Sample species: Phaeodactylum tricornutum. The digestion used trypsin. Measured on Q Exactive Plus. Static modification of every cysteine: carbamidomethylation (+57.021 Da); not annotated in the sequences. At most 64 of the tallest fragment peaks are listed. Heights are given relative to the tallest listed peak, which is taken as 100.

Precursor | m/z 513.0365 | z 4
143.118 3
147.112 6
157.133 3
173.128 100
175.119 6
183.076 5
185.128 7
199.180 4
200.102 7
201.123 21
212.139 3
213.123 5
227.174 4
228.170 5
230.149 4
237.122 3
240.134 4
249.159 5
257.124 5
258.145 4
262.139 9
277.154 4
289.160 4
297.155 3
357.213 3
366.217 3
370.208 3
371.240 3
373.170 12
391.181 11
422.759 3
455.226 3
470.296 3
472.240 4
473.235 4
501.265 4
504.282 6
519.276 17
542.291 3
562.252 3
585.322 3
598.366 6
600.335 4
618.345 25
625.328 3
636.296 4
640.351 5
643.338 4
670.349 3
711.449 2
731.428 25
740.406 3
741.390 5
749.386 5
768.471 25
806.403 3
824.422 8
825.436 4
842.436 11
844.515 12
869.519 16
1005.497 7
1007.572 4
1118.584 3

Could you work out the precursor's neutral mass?
It is 2048.117 Da, since (m/z − 1.00728) × 4 gives that value.

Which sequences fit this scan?
SLAQGLKGDATYLIVKEDK
Est. probability: 99%

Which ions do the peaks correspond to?
173.128 = a2 | 731.428 = y6 | 618.345 = y5 | 201.123 = b2 | 519.276 = y4 | 373.170 = y3-H2O | 844.515 = y7 | 391.181 = y3 | 262.139 = y2 | 200.102 = int(AQ) | 185.128 = int(LA) | 147.112 = y1 | 257.124 = int(AQG) | 228.170 = int(VK) | 249.159 = int(YL-CO) | 472.240 = int(VKED) | 258.145 = int(KE) | 199.180 = int(LI-CO) | 1007.572 = y8 | 501.265 = y4-H2O | 240.134 = int(KE-H2O) | 600.335 = y5-H2O | 230.149 = int(KE-CO) | 277.154 = int(YL) | 227.174 = int(LI) | 470.296 = int(IVKE) | 422.759 = y7^2 | 740.406 = y13^2 | 357.213 = y6-H2O^2 | 157.133 = int(LA-CO) | 366.217 = y6^2 | 370.208 = int(LAQG)